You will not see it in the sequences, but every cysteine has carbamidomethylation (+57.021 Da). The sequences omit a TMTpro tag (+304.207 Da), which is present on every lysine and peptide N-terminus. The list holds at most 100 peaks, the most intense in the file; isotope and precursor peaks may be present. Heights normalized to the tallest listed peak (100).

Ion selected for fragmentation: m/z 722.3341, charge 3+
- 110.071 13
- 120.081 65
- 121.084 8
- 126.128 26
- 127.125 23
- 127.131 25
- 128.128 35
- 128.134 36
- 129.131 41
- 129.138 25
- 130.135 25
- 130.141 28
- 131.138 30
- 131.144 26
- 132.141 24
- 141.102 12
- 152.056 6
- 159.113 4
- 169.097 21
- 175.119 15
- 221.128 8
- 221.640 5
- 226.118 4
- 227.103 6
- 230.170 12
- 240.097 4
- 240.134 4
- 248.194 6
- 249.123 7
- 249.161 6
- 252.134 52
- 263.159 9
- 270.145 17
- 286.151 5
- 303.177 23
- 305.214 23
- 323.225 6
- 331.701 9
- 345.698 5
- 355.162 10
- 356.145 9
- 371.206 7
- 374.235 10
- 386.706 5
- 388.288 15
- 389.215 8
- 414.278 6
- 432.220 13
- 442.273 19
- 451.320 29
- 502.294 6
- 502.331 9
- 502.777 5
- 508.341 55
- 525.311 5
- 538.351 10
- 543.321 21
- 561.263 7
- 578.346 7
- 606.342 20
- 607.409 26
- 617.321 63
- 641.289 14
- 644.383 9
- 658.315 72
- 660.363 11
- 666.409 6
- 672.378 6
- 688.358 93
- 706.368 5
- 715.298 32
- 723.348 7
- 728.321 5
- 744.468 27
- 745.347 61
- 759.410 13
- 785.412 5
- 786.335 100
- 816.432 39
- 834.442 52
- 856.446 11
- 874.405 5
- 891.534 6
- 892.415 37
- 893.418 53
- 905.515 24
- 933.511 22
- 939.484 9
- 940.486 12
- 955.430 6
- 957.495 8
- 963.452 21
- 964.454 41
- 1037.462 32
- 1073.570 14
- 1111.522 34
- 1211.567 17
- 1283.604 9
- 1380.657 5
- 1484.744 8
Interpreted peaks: 175.12 -> y1+, 303.18 -> y2+, 432.22 -> y3+, 561.26 -> y4+, 658.32 -> y5+, 745.35 -> y6+, 892.42 -> y7+, 963.45 -> y8+, 1211.57 -> y10+, 715.30 -> b3+, 786.34 -> b4+, 286.15 -> y2-NH3+, 641.29 -> y5-NH3+, 728.32 -> y6-NH3+, 874.41 -> y7-H2O+, 502.29 -> b2-H3PO4+, 617.32 -> b3-H3PO4+, 688.36 -> b4-H3PO4+, 785.41 -> b5-H3PO4+, 856.45 -> b6-H3PO4+, 957.50 -> b7-H3PO4+, 1037.46 -> b7-H2O+, 141.10 -> internal AP-CO, 169.10 -> internal AP, 221.13 -> internal TF-CO, 227.10 -> internal PE, 240.13 -> internal APA, 249.12 -> internal TF, 252.13 -> internal PAT-H2O, 270.15 -> internal PAT, 355.16 -> internal DAPA, 356.15 -> internal PEE, 120.08 -> Imm-F, 305.21 -> intact tag, 126.13 -> tag reporter, 127.13 -> tag reporter, 127.13 -> tag reporter, 128.13 -> tag reporter, 128.13 -> tag reporter, 129.13 -> tag reporter, 129.14 -> tag reporter, 130.14 -> tag reporter, 130.14 -> tag reporter, 131.14 -> tag reporter, 131.14 -> tag reporter, 132.14 -> tag reporter, 121.08 -> Imm-F M+1
Leading candidate: S(ph)QDAPATFAFSPEEQR
How sure: 0.99
Chemical formula: C85[13C]7H139N22[15N]2O34P | Theoretical neutral mass: 2163.9799 Da | Error: +0.3 ppm | Intensity explained: 62% | Cleavages seen: 11 of 15 | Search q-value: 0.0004 | Organism: Mus musculus | Precursor neutral mass: 2163.980 Da | Order taken from the database: S1-D3, P5-A6, T7-F8

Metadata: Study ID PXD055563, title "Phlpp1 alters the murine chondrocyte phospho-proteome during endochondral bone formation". organism=Mus musculus. The sample: material: chondrocytes; extract: phosphopeptide enriched (Fe-NTA); fraction: 10. Proteins were proteolysed with trypsin. The mass spectrometer used for acquisition was Orbitrap Fusion Lumos.